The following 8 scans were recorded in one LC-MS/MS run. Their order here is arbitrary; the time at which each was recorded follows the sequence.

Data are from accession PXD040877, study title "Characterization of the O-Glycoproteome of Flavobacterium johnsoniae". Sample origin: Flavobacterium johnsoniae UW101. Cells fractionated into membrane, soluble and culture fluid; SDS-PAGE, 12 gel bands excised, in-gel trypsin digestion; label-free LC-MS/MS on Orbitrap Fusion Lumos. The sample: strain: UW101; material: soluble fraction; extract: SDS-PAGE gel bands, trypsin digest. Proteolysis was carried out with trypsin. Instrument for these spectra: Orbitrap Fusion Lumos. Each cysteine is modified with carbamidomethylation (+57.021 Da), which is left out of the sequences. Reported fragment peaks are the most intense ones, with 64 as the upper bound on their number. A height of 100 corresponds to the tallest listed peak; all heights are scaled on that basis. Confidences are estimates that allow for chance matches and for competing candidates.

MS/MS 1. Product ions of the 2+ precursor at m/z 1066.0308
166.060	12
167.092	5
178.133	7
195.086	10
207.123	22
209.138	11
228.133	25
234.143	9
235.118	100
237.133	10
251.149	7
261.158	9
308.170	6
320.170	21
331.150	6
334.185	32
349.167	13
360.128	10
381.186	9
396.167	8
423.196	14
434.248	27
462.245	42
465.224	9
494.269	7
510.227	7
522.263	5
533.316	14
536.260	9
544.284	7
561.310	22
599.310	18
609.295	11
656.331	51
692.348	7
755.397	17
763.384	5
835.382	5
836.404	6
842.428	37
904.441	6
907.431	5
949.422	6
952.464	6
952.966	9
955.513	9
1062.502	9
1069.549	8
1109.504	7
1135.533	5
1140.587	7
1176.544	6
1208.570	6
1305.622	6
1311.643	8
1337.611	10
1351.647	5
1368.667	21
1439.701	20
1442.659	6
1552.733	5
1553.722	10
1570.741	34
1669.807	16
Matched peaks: 234.14 -> y2 | 349.17 -> y3 | 599.31 -> y5 | 656.33 -> y6 | 755.40 -> y7 | 842.43 -> y8 | 955.51 -> y9 | 1069.55 -> y10 | 1140.59 -> y11 | 1311.64 -> y13 | 1368.67 -> y14 | 1439.70 -> y15 | 1570.74 -> y16 | 952.46 -> y19(2+) | 228.13 -> b2 | 462.25 -> b4 | 561.31 -> b5 | 692.35 -> b6 | 763.38 -> b7 | 1062.50 -> b11 | 1176.54 -> b12 | 1669.81 -> b17 | 1351.65 -> y14-NH3 | 1552.73 -> y16-H2O | 1553.72 -> y16-NH3 | 544.28 -> b5-NH3 | 434.25 -> a4 | 533.32 -> a5 | 167.09 -> int(GH-CO) | 195.09 -> int(GH) | 207.12 -> int(PH-CO) | 209.14 -> int(HV-CO) | 235.12 -> int(PH) | 237.13 -> int(HV) | 251.15 -> int(HI) | 308.17 -> int(GHI) | 334.19 -> int(PHV) | 381.19 -> int(SVGH) | 423.20 -> int(GHID) | 465.22 -> int(PHVM) | 536.26 -> int(PHVMA) | 952.97 -> y19(2+)+i
Possible peptides: {"INPHVMAGGNANISVGHIDSK": "99%"}
tR = 27.0 min

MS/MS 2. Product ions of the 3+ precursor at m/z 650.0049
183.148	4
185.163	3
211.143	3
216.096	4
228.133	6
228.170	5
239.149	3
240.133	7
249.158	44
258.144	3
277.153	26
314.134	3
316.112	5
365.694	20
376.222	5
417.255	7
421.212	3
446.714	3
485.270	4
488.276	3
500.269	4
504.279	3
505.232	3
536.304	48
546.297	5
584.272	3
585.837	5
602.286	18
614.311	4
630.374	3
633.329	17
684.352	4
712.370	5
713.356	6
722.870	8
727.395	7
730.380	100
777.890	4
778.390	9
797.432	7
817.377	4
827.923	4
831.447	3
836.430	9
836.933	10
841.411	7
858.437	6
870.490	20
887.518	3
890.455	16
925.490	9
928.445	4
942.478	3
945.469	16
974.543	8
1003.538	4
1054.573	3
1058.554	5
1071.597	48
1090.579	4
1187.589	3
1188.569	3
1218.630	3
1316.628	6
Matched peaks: 417.26 -> y3 | 546.30 -> y4 | 633.33 -> y5 | 730.38 -> y6 | 365.69 -> y6(2+) | 858.44 -> y7 | 945.47 -> y8 | 1058.55 -> y9 | 1187.59 -> y10 | 1316.63 -> y11 | 722.87 -> y12(2+) | 836.43 -> y14(2+) | 277.15 -> b2 | 376.22 -> b3 | 504.28 -> b4 | 890.46 -> b7 | 1003.54 -> b8 | 1090.58 -> b9 | 1218.63 -> b10 | 712.37 -> y6-H2O | 713.36 -> y6-NH3 | 841.41 -> y7-NH3 | 421.21 -> y7-NH3(2+) | 928.45 -> y8-NH3 | 777.89 -> y13-H2O(2+) | 778.39 -> y13-NH3(2+) | 827.92 -> y14-NH3(2+) | 249.16 -> a2 | 216.10 -> int(SQ) | 228.13 -> int(VQ) | 240.13 -> int(KE-H2O) | 258.14 -> int(KE) | 314.13 -> int(PSE) | 485.27 -> int(VQKE) | 500.27 -> int(KEEI) | 584.27 -> int(PSENR) | 836.93 -> y14(2+)+i
Possible peptides: {"YLVQKEEISQPSENRK": "99%"}
tR = 22.3 min

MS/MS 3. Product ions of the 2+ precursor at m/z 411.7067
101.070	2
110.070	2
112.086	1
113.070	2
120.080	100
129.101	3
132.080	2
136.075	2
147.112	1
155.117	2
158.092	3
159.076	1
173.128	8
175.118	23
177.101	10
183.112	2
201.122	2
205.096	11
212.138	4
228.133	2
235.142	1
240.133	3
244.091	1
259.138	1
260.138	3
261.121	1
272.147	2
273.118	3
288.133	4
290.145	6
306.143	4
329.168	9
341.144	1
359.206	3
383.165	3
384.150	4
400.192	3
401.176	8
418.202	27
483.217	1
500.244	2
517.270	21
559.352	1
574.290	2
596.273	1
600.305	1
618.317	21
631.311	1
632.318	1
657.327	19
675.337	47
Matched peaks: 175.12 -> y1 | 290.15 -> y2 | 418.20 -> y3 | 517.27 -> y4 | 259.14 -> y4(2+) | 618.32 -> y5 | 675.34 -> y6 | 205.10 -> b2 | 306.14 -> b3 | 158.09 -> y1-NH3 | 273.12 -> y2-NH3 | 400.19 -> y3-H2O | 401.18 -> y3-NH3 | 500.24 -> y4-NH3 | 600.31 -> y5-H2O | 657.33 -> y6-H2O | 329.17 -> y6-H2O(2+) | 288.13 -> b3-H2O | 177.10 -> a2 | 159.08 -> int(GT) | 173.13 -> int(TV-CO) | 183.11 -> int(TV-H2O) | 201.12 -> int(TV) | 228.13 -> int(VQ) | 244.09 -> int(QD) | 101.07 -> imm(Q) | 112.09 -> imm(R-NH3) | 120.08 -> imm(F)
Possible peptides: {"FGTVQDR": "99%"}
tR = 20.9 min

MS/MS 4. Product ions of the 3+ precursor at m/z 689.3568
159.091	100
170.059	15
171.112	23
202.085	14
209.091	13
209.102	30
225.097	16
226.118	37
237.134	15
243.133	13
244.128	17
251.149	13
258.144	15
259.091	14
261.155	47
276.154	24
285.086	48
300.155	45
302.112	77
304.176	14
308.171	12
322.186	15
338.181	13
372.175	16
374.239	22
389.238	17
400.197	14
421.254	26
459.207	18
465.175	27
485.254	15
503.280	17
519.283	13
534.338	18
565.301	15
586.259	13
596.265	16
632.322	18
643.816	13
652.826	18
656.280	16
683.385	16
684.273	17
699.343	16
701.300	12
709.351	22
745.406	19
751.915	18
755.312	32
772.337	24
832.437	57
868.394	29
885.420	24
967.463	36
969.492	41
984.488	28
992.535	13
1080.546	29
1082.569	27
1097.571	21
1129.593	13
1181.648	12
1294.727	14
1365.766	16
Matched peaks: 261.16 -> y2 | 374.24 -> y3 | 503.28 -> y4 | 632.32 -> y5 | 745.41 -> y6 | 832.44 -> y7 | 969.49 -> y8 | 485.25 -> y8(2+) | 1082.57 -> y9 | 1181.65 -> y10 | 1294.73 -> y11 | 1365.77 -> y12 | 683.39 -> y12(2+) | 751.92 -> y13(2+) | 302.11 -> b2 | 465.18 -> b3 | 701.30 -> b5 | 772.34 -> b6 | 885.42 -> b7 | 984.49 -> b8 | 1097.57 -> b9 | 244.13 -> y2-NH3 | 209.10 -> int(HA) | 225.10 -> int(HS) | 237.13 -> int(VH) | 243.13 -> int(IE) | 251.15 -> int(LH) | 259.09 -> int(EE) | 308.17 -> int(VHA) | 322.19 -> int(HAL) | 338.18 -> int(LHS) | 372.18 -> int(IEE) | 400.20 -> int(YVH) | 421.25 -> int(VHAL) | 459.21 -> int(SIEE) | 159.09 -> imm(W)
Possible peptides: {"WDYVHALVLHSIEELNK": "99%"}
tR = 40.8 min

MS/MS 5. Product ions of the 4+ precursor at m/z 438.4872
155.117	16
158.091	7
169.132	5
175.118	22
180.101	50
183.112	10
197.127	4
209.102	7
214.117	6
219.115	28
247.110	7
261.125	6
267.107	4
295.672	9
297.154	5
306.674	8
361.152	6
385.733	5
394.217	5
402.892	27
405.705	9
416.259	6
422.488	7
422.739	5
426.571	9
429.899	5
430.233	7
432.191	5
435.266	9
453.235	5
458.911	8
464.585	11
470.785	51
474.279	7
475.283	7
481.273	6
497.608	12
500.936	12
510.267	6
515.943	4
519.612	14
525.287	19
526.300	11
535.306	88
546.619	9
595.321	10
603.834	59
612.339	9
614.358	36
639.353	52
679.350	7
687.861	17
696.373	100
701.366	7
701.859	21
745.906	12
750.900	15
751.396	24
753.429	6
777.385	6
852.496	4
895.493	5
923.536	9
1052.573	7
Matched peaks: 175.12 -> y1 | 416.26 -> y4 | 614.36 -> y6 | 385.73 -> y7(2+) | 435.27 -> y8(2+) | 470.79 -> y9(2+) | 535.31 -> y10(2+) | 603.83 -> y11(2+) | 402.89 -> y11(3+) | 639.35 -> y12(2+) | 426.57 -> y12(3+) | 696.37 -> y13(2+) | 464.59 -> y13(3+) | 745.91 -> y14(2+) | 497.61 -> y14(3+) | 546.62 -> y15(3+) | 261.13 -> b2 | 158.09 -> y1-NH3 | 753.43 -> y7-NH3 | 852.50 -> y8-NH3 | 923.54 -> y9-NH3 | 1052.57 -> y10-NH3 | 526.30 -> y10-H2O(2+) | 595.32 -> y11-NH3(2+) | 687.86 -> y13-NH3(2+) | 197.13 -> b2-CH4SO | 481.27 -> b5-CH4SO | 422.49 -> parent-CH4SO(4+) | 209.10 -> int(AH) | 214.12 -> int(VN) | 219.12 -> int(M(+15.99)V-CO) | 247.11 -> int(M(+15.99)V) | 267.11 -> int(HE) | 361.15 -> int(M(+15.99)VN) | 432.19 -> int(M(+15.99)VNA) | 422.74 -> parent-CH4SO(4+)+i
Possible peptides: {"IM(+15.99)VNAHEAVRPTGIAR": "99%"}
tR = 24.0 min

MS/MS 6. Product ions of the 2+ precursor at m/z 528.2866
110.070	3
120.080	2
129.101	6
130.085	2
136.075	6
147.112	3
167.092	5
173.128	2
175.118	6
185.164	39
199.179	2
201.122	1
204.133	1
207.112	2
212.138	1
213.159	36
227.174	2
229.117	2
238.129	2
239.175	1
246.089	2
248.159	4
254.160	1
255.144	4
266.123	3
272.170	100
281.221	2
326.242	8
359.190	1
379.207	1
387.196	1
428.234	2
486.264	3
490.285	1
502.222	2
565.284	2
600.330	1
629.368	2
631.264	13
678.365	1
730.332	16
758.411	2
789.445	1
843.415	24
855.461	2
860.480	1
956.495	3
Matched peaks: 175.12 -> y1 | 272.17 -> y2 | 387.20 -> y3 | 502.22 -> y4 | 631.26 -> y5 | 730.33 -> y6 | 843.42 -> y7 | 956.50 -> y8 | 213.16 -> b2 | 326.24 -> b3 | 254.16 -> y2-H2O | 255.14 -> y2-NH3 | 185.16 -> a2 | 199.18 -> int(LL-CO) | 201.12 -> int(VE-CO) | 227.17 -> int(LL) | 229.12 -> int(VE)
Possible peptides: {"VLLVEDDPR": "99%"}
tR = 29.4 min

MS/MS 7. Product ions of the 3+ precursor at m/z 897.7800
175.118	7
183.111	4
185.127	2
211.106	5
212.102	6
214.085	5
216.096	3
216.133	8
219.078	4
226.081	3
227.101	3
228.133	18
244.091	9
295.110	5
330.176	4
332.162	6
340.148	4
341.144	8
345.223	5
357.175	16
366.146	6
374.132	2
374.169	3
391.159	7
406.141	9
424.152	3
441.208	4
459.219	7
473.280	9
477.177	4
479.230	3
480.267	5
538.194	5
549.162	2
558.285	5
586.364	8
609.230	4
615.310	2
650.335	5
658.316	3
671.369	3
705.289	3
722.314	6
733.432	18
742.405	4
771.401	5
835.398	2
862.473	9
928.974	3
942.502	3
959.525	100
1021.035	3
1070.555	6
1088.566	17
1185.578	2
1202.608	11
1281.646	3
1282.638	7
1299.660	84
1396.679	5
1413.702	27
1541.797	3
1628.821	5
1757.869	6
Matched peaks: 175.12 -> y1 | 345.22 -> y3 | 473.28 -> y4 | 586.36 -> y5 | 733.43 -> y6 | 862.47 -> y7 | 959.53 -> y8 | 480.27 -> y8(2+) | 1088.57 -> y9 | 1202.61 -> y10 | 1299.66 -> y11 | 650.34 -> y11(2+) | 1413.70 -> y12 | 1541.80 -> y13 | 771.40 -> y13(2+) | 1628.82 -> y14 | 1757.87 -> y15 | 928.97 -> y16(2+) | 1021.04 -> y18(2+) | 228.13 -> b2 | 357.18 -> b3 | 722.31 -> b6 | 835.40 -> b7 | 942.50 -> y8-NH3 | 1070.56 -> y9-H2O | 1185.58 -> y10-NH3 | 1281.65 -> y11-H2O | 1282.64 -> y11-NH3 | 1396.68 -> y12-NH3 | 211.11 -> b2-NH3 | 340.15 -> b3-NH3 | 658.32 -> b6-CH4SO | 705.29 -> b6-NH3 | 185.13 -> int(AL) | 212.10 -> int(NP) | 216.10 -> int(NE-CO) | 216.13 -> int(SK) | 219.08 -> int(M(+15.99)A) | 226.08 -> int(NE-H2O) | 227.10 -> int(EP) | 244.09 -> int(NE) | 295.11 -> int(FM(+15.99)) | 330.18 -> int(SKN) | 332.16 -> int(M(+15.99)AL) | 341.14 -> int(PNE) | 366.15 -> int(FM(+15.99)A) | 374.17 -> int(PEF) | 391.16 -> int(NEF) | 406.14 -> int(EFM(+15.99)-H2O) | 424.15 -> int(EFM(+15.99)) | 459.22 -> int(ESKN) | 479.23 -> int(FM(+15.99)AL) | 538.19 -> int(NEFM(+15.99)) | 615.31 -> int(PEFLQ)
Possible peptides: {"INEFM(+15.99)ALVESKNPNEPEFLQAVR": "99%"}
tR = 38.5 min

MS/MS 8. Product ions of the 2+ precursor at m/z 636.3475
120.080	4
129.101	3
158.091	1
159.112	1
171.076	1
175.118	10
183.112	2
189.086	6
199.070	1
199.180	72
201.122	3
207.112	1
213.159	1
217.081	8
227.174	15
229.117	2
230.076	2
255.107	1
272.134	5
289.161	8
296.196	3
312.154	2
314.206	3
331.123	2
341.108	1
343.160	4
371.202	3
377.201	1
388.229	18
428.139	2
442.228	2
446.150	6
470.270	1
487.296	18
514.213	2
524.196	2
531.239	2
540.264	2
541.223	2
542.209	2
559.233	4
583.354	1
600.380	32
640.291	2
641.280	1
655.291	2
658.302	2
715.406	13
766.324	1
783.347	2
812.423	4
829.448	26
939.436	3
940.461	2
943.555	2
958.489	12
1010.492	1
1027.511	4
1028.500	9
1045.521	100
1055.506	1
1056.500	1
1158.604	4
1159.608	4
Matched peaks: 175.12 -> y1 | 289.16 -> y2 | 388.23 -> y3 | 487.30 -> y4 | 600.38 -> y5 | 715.41 -> y6 | 829.45 -> y7 | 958.49 -> y8 | 1045.52 -> y9 | 1158.60 -> y10 | 227.17 -> b2 | 314.21 -> b3 | 158.09 -> y1-NH3 | 272.13 -> y2-NH3 | 371.20 -> y3-NH3 | 470.27 -> y4-NH3 | 583.35 -> y5-NH3 | 812.42 -> y7-NH3 | 1027.51 -> y9-H2O | 1028.50 -> y9-NH3 | 296.20 -> b3-H2O | 540.26 -> b5-NH3 | 655.29 -> b6-NH3 | 199.18 -> a2 | 183.11 -> int(IS-H2O) | 189.09 -> int(SE-CO) | 199.07 -> int(SE-H2O) | 201.12 -> int(IS) | 213.16 -> int(LV) | 217.08 -> int(SE) | 229.12 -> int(DL) | 230.08 -> int(ND) | 331.12 -> int(SEN) | 343.16 -> int(NDL) | 442.23 -> int(NDLV) | 446.15 -> int(SEND) | 1159.61 -> y10+i
Possible peptides: {"LISENDLVVNR": "99%"}
tR = 30.9 min